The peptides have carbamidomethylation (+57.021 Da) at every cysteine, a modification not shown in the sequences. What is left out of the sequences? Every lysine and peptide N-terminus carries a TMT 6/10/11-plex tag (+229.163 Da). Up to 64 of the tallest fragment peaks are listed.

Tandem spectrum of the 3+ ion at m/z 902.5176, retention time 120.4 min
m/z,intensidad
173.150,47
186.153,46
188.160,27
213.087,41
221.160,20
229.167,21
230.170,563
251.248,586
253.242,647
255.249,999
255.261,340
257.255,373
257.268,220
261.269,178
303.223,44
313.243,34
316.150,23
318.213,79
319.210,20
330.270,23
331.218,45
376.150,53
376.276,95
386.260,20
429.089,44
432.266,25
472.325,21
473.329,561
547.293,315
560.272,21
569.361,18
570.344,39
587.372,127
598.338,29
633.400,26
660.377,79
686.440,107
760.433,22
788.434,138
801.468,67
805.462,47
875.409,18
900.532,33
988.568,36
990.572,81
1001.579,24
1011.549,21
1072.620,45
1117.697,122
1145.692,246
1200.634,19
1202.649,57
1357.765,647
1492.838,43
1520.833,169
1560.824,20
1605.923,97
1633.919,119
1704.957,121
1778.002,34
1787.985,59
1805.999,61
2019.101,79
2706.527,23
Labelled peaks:
1357.77,b8
230.17,whole tag
473.33,y2
547.29,b3
1145.69,b6
1520.83,b9
788.43,b5
587.37,y3
1117.70,a6
1704.96,b11
1633.92,b10
686.44,y4
1605.92,a10
376.28,y1
660.38,b4
801.47,y5
1806.00,b12
1787.99,b12-18
376.15,internal-PDY
331.22,b1
1072.62,y8
303.22,a1
1492.84,a9
570.34,y3-17
1778.00,a12
900.53,y6
432.27,b2
1001.58,y7
316.15,internal-TVD
560.27,internal-PDYLA
569.36,y3-18
Ranking:
- TTDIQKPDYLATVDVNPK (high, 99%)
PTMs: only the fixed ones
Calculated monoisotopic mass: 2704.5256 Da
Error: +2.0 ppm
Cleavages seen: 16 of 17
Protein: Methanethiol oxidase (A0A3Q2CXJ8)
Position in protein: 34-51
Stretches of unproven order: P7-D8

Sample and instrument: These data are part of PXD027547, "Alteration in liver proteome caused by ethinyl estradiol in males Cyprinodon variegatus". The sample was prepared from Cyprinodon variegatus. Sample details: run type: fraction series; material: liver; sex: male; TMT mix: 5 ethinyl estradiol 100 ng/L pools and 5 solvent control (DMSO) pools; time: 7 days exposure. Proteins were digested with trypsin. Instrument: LTQ Orbitrap Elite.